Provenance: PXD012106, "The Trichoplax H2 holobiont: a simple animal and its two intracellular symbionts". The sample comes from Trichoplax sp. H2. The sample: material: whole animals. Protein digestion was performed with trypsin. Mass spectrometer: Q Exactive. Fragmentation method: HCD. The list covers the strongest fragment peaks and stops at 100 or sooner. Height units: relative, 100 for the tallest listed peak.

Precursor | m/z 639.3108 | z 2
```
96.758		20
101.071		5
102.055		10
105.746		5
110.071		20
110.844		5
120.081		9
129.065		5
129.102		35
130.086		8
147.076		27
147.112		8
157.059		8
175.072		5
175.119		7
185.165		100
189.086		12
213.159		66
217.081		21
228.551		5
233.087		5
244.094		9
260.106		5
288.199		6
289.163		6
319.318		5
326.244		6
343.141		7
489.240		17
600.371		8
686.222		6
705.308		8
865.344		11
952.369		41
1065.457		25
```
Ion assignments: 185.17 a2 | 213.16 b2 | 952.37 y8 | 1065.46 y9 | 217.08 int. SE | 489.24 y4 | 189.09 int. SE-CO | 865.34 y7 | 102.06 E immonium | 244.09 int. EN | 705.31 y6 | 175.12 y1 | 289.16 y2 | 326.24 b3
Putative peptide: VILSC(cam)SEAENR [99%]
Modifications: carbamidomethylation on C5
Formula: C51H88N16O20S
Calculated mass: 1276.6082 Da
Precursor mass error: -0.9 ppm
Share of listed intensity explained: 62%
Cleavages seen: 7 of 10
Protein: SH3 domain-binding protein 5-like protein (TRIADDRAFT_55099, B3RQS5)
Residues: 172-182
Neutral mass: 1276.607 Da
Residues the ladder does not order: V1-I2, S6-E7, A8-E9